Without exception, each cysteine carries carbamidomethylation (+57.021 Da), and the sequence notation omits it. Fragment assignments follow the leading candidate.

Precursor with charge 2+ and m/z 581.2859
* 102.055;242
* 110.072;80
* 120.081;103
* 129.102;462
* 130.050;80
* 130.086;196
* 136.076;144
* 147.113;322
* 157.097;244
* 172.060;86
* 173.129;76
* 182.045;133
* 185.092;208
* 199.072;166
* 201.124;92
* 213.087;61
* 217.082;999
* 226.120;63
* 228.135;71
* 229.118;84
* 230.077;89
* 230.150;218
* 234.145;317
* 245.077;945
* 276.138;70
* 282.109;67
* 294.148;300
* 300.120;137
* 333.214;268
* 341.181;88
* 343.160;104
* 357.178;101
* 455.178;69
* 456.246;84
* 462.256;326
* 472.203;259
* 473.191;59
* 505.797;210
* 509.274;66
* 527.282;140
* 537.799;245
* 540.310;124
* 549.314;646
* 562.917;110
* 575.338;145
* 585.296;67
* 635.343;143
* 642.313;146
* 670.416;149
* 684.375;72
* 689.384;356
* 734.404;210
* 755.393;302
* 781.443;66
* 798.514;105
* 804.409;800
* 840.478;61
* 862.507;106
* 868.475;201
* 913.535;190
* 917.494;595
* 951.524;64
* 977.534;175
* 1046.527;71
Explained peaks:
m/z 147.113: y1 +K
m/z 234.145: y2 +S
m/z 333.214: y3 +V
m/z 462.256: y4 +E
m/z 575.338: y5 +I
m/z 689.384: y6 +N
m/z 804.409: y7 +D
m/z 917.494: y8 +L
m/z 1046.527: y9 +E
m/z 245.077: b2 +DE
m/z 473.191: b4 +LD
m/z 129.102: y1-H2O
m/z 130.086: y1-NH3
m/z 455.178: b4-H2O
m/z 217.082: a2
m/z 201.124: int(LD-CO)
m/z 228.135: int(NI)
m/z 229.118: int(LD)
m/z 230.077: int(DN)
m/z 343.160: int(LDN)
m/z 357.178: int(NIE)
m/z 456.246: int(LDNI)
m/z 472.203: int(ELDN)
m/z 102.055: imm E
Assignment: DELDNIEVSK - 99%
Modifications: none | Theoretical neutral mass: 1160.5561 Da | Bonds covered: 9 of 9 | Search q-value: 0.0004 | Protein match: Cytochrome b-c1 complex subunit 7, mitochondrial (QCR7, P00128) | Neutral mass: 1160.557 Da | Order not fixed by the main ion series: none

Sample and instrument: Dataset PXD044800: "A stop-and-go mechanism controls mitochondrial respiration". The analysed material came from Saccharomyces cerevisiae. Conditions of this sample: material: mitochondria. The enzyme used for digestion was trypsin. MS/MS acquired on Orbitrap Exploris 480.